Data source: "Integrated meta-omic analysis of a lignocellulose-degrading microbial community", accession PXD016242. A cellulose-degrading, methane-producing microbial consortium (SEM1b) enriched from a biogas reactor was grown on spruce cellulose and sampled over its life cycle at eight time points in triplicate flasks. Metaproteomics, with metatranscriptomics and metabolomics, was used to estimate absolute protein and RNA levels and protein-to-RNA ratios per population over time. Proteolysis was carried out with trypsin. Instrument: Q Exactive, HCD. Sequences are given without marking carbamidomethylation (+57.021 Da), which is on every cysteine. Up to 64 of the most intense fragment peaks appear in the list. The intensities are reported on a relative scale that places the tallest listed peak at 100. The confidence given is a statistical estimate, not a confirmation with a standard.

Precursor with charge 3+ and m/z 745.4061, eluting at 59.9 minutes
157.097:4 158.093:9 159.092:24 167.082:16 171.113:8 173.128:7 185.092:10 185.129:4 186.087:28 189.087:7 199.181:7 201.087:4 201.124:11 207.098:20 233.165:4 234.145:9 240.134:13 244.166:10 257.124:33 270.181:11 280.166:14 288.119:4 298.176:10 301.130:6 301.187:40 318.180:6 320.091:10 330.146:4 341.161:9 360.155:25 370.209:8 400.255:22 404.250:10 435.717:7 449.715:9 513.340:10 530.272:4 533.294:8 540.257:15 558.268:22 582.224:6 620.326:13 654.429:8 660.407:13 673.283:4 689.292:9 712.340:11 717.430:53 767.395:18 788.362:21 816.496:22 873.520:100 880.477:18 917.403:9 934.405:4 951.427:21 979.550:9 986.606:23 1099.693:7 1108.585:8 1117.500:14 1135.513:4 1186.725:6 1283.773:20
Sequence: NAAIGM(ox)DVYPSLLGVGFIVGPK (confidence 0.99)
Modifications: oxidation on M6
Chemical formula: C103H164N24O29S
Theoretical neutral mass: 2233.1817 Da
Precursor error: +6.6 ppm
Intensity explained: 65%
Bonds covered: 17 of 21
Protein: Oligopeptide transporter, OPT family (COPRO5265_1262, B5Y9W7)
Residues: 212-233
Precursor neutral mass: 2233.196 Da
Order not fixed by the main ion series: N1-A2, G5-D7, P21-K22
What each peak is:
244.166 → y(2)
301.187 → y(3)
400.255 → y(4)
513.340 → y(5)
660.407 → y(6)
717.430 → y(7)
816.496 → y(8)
873.520 → y(9)
986.606 → y(10)
1099.693 → y(11)
1186.725 → y(12)
1283.773 → y(13)
186.087 → b(2)
257.124 → b(3)
370.209 → b(4)
689.292 → b(7)
788.362 → b(8)
951.427 → b(9)
1135.513 → b(11)
934.405 → b(9)-NH3
1117.500 → b(11)-H2O
158.093 → a(2)
157.097 → int GV
167.082 → int PS-H2O
171.113 → int IG
173.128 → int SL-CO
185.092 → int PS
185.129 → int AI
201.124 → int SL
270.181 → int LGV
280.166 → int PSL-H2O
298.176 → int PSL
318.180 → int GFI
320.091 → int GM(ox)D